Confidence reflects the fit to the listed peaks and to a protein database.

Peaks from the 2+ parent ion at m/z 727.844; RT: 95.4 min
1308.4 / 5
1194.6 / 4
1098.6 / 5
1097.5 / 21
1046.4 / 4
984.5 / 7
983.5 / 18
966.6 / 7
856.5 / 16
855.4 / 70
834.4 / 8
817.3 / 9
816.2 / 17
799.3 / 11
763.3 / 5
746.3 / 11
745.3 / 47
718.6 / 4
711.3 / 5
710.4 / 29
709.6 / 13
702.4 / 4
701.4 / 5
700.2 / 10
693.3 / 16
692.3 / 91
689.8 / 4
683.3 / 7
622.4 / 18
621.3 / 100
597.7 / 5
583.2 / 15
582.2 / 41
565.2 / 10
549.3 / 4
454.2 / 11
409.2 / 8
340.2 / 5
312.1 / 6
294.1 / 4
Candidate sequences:
* EN[Deamidated]LNQYAPDYVK: probable, 90%
Calculated mass: 1453.6725 Da; Explained intensity: 77%; Bond coverage: 7 of 11; Order not fixed by the main ion series: E1-L3, P8-D9, Y10-V11
Peak labels: b3-H2O = 340.2, y3 = 409.2, b4-H2O = 454.2, y9 2+ = 549.3, b5-H2O = 582.2, y5 = 621.3, y5 iso1 = 622.4, y6 = 692.3, y6 iso1 = 693.3, b6-H2O = 745.3, b6 = 763.3, b7-H2O = 816.2, b7 = 834.4, y7 = 855.4, y7 iso1 = 856.5, y8-NH3 = 966.6, y8 = 983.5, y8 iso1 = 984.5, b9 = 1046.4, y9 = 1097.5, y9 iso1 = 1098.6, b11 = 1308.4

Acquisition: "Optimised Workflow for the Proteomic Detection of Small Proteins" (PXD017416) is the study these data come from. Conditions of this sample: organism: Bacillus subtilis; strain: 168 trp+; material: cells; extract: Arg-C digest; method: LTQ Orbitrap Elite, CID. Frag. method: CID. Fragment tolerance: 0.5 m/z.